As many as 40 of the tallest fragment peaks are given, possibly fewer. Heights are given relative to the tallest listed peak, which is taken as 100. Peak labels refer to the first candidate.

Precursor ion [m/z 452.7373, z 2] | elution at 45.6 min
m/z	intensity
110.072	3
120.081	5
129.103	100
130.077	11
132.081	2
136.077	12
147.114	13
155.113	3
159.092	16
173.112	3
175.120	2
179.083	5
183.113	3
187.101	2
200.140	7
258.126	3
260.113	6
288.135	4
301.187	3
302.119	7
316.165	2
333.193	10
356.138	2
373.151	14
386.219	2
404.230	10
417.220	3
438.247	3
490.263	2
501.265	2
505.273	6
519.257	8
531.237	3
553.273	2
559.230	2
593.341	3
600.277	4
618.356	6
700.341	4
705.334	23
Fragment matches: 147.114 is y(1), 333.193 is y(2), 404.230 is y(3), 519.257 is y(4), 705.334 is y(5), 417.220 is y(6)++, 200.140 is b(2), 386.219 is b(3), 129.103 is y(1)-H2O, 316.165 is y(2)-NH3, 183.113 is b(2)-NH3, 373.151 is int. WDA, 559.230 is int. WDAW, 159.092 is imm(W)
Candidate: AKWDAWK (prob. 99%)
Modifications: none; Formula: C44H61N11O10; Calculated monoisotopic mass: 903.4603 Da; Precursor error: -0.3 ppm; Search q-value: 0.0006; Residues whose order the peaks leave open: none

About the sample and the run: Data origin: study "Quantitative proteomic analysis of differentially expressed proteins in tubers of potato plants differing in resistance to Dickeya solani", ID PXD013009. The sample is from Solanum tuberosum. The sample: material: tuber tissue. Enzyme: trypsin. Measured on Q Exactive.